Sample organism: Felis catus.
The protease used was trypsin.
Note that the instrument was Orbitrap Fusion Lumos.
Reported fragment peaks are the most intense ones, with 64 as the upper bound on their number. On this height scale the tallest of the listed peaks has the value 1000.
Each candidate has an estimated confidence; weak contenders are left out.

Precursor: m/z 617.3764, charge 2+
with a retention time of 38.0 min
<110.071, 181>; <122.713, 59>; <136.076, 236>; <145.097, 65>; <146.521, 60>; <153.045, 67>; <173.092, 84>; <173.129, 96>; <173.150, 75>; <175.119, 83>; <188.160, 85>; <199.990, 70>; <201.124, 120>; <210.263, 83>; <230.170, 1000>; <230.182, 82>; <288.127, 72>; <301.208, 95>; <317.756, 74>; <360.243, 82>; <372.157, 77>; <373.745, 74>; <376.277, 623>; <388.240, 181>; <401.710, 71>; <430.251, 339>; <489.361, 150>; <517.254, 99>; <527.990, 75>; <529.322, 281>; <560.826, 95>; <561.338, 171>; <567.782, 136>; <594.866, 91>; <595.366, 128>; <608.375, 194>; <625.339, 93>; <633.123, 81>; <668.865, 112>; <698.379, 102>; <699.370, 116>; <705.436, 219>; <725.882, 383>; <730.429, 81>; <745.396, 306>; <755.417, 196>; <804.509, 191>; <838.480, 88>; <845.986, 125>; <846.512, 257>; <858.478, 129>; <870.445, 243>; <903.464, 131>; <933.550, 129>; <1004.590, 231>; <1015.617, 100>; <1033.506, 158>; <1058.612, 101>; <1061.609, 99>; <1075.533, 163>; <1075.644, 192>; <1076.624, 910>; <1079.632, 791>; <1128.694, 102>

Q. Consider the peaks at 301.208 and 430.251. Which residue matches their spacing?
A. A residue mass of 129.043, that of glutamate (E), matches the observed gap of 129.043.

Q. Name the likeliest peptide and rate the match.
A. [TMT6plex]-AEVSELK[TMT6plex]
Confidence in the match: 95%

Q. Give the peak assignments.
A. 376.277 = y1, 489.361 = y2, 705.436 = y4, 804.509 = y5, 933.550 = y6, 301.208 = b1, 430.251 = b2, 529.322 = b3, 745.396 = b5, 858.478 = b6, 608.375 = precursor-H2O++, 230.170 = tag ion

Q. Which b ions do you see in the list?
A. b1, b2, b3, b5 and b6.

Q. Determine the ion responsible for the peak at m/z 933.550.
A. The identity of the m/z 933.550 peak is y6: the last 6 residues (EVSELK), charge 1+.

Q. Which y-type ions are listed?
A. y1, y2, y4, y5 and y6.